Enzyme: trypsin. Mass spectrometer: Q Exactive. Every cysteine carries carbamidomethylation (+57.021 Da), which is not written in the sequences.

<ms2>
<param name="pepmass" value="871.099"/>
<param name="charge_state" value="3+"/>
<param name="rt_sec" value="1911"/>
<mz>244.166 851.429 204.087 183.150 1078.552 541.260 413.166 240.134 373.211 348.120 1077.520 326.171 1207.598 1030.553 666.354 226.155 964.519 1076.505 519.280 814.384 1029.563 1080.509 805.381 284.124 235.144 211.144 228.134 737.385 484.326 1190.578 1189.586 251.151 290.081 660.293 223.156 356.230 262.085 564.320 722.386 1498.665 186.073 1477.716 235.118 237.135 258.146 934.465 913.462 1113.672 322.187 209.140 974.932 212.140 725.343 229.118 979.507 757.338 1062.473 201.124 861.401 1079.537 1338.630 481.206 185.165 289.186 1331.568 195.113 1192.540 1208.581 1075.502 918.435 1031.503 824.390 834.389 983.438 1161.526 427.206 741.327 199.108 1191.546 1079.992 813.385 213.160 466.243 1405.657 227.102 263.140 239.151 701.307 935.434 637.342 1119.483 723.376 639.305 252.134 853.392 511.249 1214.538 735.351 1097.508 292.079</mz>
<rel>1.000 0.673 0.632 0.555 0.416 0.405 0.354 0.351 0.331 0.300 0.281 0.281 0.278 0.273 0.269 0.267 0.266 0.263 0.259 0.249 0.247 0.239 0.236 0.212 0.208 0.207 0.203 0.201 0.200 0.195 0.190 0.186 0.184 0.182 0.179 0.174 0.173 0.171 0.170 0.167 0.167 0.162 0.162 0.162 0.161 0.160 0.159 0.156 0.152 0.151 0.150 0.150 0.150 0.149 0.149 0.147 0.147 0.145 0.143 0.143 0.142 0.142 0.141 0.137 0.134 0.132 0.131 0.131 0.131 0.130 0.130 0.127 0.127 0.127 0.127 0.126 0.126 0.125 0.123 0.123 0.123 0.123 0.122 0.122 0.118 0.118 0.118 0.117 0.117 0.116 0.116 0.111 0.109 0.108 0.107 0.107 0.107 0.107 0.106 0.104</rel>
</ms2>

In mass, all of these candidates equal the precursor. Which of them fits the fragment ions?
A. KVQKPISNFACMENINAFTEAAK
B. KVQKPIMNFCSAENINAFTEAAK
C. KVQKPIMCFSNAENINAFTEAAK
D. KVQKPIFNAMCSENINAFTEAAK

Candidate A.

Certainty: highly likely
Fragment assignments:
- y2-NH3, 201.124
- b2-NH3, 211.144
- y3, 289.186
- b3, 356.230
- b4, 484.326
- y5, 519.280
- b11^2, 637.342
- y6, 666.354
- y7, 737.385
- y13-NH3^2, 741.327
- b14^2, 824.390
- y8-NH3, 834.389
- y8, 851.429
- y9, 964.519
- y10, 1078.552
- y11-H2O, 1189.586
- y11-NH3, 1190.578
- y11, 1207.598
- y12, 1338.630
- y13, 1498.665